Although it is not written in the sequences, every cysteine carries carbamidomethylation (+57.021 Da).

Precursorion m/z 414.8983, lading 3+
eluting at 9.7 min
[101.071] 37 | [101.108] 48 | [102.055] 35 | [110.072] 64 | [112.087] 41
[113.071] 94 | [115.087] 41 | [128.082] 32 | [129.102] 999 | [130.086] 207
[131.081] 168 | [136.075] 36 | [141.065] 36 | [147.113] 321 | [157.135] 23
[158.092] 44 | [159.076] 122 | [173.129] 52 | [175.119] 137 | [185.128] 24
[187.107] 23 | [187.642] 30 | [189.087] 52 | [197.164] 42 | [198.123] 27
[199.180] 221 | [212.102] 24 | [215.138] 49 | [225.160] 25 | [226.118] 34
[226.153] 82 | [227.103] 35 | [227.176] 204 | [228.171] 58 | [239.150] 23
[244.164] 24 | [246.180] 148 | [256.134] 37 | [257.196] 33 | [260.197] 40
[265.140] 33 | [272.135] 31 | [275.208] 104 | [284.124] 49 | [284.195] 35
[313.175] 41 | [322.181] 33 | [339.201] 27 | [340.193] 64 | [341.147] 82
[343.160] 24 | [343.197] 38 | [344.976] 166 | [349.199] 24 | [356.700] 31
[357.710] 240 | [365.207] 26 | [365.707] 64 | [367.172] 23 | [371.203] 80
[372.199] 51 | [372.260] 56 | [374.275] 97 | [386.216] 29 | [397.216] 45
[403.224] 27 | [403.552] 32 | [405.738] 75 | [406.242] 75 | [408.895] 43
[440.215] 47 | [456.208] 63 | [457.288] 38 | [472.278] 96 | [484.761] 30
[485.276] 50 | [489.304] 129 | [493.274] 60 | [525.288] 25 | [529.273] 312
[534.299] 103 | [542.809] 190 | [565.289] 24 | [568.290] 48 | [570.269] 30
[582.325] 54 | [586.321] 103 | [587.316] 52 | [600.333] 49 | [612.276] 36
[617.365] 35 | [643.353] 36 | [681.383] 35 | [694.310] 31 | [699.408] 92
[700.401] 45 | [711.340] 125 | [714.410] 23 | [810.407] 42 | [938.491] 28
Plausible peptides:
1) GTVRDPQDVKK [firm, 99%]
Mods: none
Formula: C52H91N17O18
Calculated monoisotopic mass: 1241.6728 Da
Intensity explained: 52%
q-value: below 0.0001
Order not fixed by the main ion series: G1-T2, R4-D5
Peaks accounted for: 147.113 y1 +K; 275.208 y2 +K; 374.275 y3 +V; 187.642 y3++; 489.304 y4 +D; 617.365 y5 +Q; 714.410 y6 +P; 357.710 y6++; 493.274 y8++ +RD; 542.809 y9++ +V; 159.076 b2 +GT; 529.273 b5 +VRD; 265.140 b5++; 129.102 y1-H2O; 130.086 y1-NH3; 257.196 y2-H2O; 472.278 y4-NH3; 600.333 y5-NH3; 349.199 y6-NH3++; 484.761 y8-NH3++; 534.299 y9-NH3++; 141.065 b2-H2O; 397.216 b4-NH3; 256.134 b5-H2O++; 131.081 a2; 408.895 precursor-H2O+++; 341.147 int. DPQ; 343.160 int. QDV; 343.197 int. DVK; 371.203 int. VRD; 440.215 int. PQDV; 101.071 Q immonium; 101.108 K immonium; 112.087 R-NH3 immonium

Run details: Sample: Marchantia polymorpha. The sample: run type: fraction series; material: thallus with rhizoids; pooled conditions: Tak-1, Tak-2, Mpfer-1, Mpmri-1; extract: strong cation exchange fractionation; fraction: SCX fraction 8. The proteins were cleaved with trypsin. The instrument in this experiment was Q Exactive Plus; ions were fragmented by HCD.